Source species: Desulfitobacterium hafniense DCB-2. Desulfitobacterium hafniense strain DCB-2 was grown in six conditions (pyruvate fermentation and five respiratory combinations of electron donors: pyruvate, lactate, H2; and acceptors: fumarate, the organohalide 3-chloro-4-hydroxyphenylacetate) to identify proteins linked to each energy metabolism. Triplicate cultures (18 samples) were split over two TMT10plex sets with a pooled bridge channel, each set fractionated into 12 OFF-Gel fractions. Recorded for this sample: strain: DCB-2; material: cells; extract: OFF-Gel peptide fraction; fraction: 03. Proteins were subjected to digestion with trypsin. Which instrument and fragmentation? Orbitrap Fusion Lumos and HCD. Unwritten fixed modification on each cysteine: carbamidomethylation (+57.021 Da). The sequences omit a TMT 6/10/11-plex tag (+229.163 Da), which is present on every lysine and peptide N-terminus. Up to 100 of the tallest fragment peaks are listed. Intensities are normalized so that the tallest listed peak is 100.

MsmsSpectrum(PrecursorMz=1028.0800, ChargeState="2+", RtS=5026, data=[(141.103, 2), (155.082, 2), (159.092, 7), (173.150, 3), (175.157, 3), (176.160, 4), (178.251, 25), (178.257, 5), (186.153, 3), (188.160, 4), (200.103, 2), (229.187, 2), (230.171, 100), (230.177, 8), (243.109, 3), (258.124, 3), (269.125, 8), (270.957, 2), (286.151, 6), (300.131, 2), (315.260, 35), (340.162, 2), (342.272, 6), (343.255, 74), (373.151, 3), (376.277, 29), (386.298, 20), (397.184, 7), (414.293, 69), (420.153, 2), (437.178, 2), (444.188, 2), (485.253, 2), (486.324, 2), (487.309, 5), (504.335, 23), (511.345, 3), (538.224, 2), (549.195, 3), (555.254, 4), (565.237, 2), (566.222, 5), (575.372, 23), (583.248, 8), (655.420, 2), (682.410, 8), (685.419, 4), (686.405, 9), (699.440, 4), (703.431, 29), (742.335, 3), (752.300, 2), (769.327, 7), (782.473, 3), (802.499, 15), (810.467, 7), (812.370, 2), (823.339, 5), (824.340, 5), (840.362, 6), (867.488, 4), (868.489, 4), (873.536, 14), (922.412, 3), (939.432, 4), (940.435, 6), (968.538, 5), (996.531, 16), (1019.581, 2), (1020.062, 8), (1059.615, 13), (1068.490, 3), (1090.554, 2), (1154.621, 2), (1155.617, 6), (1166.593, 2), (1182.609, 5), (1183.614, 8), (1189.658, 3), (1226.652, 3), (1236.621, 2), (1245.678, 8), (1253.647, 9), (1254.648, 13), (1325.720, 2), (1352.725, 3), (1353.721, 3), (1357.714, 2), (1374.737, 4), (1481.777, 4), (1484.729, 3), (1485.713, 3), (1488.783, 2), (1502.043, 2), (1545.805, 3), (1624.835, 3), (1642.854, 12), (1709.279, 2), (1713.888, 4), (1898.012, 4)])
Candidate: LAPGNQGEWAVQAQK (confident, 99%)
Mods: only the fixed ones
Monoisotopic mass: 2054.1315 Da
Error: +6.8 ppm
Cleavages seen: 13 of 14
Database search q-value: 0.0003
From protein: Major membrane immunogen, membrane-anchored lipoprotein (Dhaf_1503, B8FP30)
Neutral mass: 2054.145 Da
Residues the ladder does not order: G4-N5
Fragment matches: int. PG 155.082, imm W 159.092, int. QA 200.103, cleaved tag 230.171, int. NQ 243.109, int. WA 258.124, int. PGN 269.125, int. GNQ 300.131, a(1) 315.260, int. APGN 340.162, b(1) 343.255, int. GEW 373.151, y(1) 376.277, a(2) 386.298, int. PGNQ 397.184, b(2) 414.293, int. GEWA 444.188, int. WAVQ 485.253, y(2)-H2O 486.324, y(2)-NH3 487.309, y(2) 504.335, b(3) 511.345, y(3) 575.372, int. PGNQGE 583.248, b(5) 682.410, y(4)-H2O 685.419, y(4)-NH3 686.405, y(4) 703.431, a(6) 782.473, y(5) 802.499, b(6) 810.467, b(7) 867.488, b(7) 13C 868.489, y(6) 873.536, a(8) 968.538, b(8) 996.531, y(7) 1059.615, a(9) 1154.621, b(9) 1182.609, b(10)-NH3 1236.621, y(9) 1245.678, b(10) 1253.647, b(10) 13C 1254.648, b(11) 1352.725, b(11) 13C 1353.721, y(13)-NH3 1624.835